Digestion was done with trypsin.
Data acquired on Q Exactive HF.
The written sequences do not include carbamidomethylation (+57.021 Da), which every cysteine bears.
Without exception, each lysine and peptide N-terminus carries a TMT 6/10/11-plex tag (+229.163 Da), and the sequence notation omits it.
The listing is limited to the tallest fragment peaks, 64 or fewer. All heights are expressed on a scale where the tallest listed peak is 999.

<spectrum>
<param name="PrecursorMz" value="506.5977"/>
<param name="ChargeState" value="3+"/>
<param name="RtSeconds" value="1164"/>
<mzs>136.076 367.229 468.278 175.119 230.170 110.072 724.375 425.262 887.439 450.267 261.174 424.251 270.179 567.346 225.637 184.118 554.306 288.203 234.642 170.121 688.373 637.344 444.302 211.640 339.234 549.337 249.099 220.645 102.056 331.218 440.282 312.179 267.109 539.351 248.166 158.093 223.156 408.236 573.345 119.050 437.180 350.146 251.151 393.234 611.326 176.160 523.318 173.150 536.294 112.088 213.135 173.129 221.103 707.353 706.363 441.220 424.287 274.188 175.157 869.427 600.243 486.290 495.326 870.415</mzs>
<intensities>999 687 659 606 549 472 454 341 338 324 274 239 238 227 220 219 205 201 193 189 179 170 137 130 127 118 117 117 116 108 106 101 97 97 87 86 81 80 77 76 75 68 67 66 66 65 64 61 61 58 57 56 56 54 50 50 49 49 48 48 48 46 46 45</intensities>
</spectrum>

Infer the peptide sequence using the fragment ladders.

For precursor m/z 506.5977 and charge 3+: neutral mass 1516.771 Da.

For the y series, read from the C-terminus and start from water plus a proton (19.018):
y1 175.119: +156.101 = R
y2 288.203: +113.084 = L/I
y3 425.262: +137.059 = H
y4 554.306: +129.044 = E
From the end of the y ladder to the whole peptide (MH+): 963.47 = a gap, not read here

Stepping through the b ions from the N-terminus, beginning from a proton (1.007):
b1 367.229: +366.222 = H with the terminal +229.16
b2 468.278: +101.049 = T
b3 567.346: +99.068 = V

Joining the ladders at b 567.346 and y 554.306: 397.13 = a gap, not read here

So far the sequence reads HTV[gap 397.13]EHLR, with masses in place of the unread parts. Mass does not tell L from I, so L stands for either.

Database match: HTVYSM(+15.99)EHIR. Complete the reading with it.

YSM(+15.99) accounts for the 397.13 gap (calc. 397.131).
The whole peptide comes to 1516.766 Da, against 1516.771 measured.

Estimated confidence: confident, 99%
Matched peaks: 175.12 -> y1 | 288.20 -> y2 | 425.26 -> y3 | 213.14 -> y3++ | 554.31 -> y4 | 367.23 -> b1 | 184.12 -> b1++ | 468.28 -> b2 | 234.64 -> b2++ | 567.35 -> b3 | 158.09 -> y1-NH3 | 408.24 -> y3-NH3 | 536.29 -> y4-H2O | 637.34 -> y5-CH4SO | 724.38 -> y6-CH4SO | 887.44 -> y7-CH4SO | 450.27 -> b2-H2O | 225.64 -> b2-H2O++ | 549.34 -> b3-H2O | 339.23 -> a1 | 440.28 -> a2 | 539.35 -> a3 | 223.16 -> internal HI-CO | 249.10 -> internal EH-H2O | 251.15 -> internal HI | 267.11 -> internal EH | 102.06 -> E immonium | 110.07 -> H immonium | 112.09 -> R-NH3 immonium | 136.08 -> Y immonium | 230.17 -> intact tag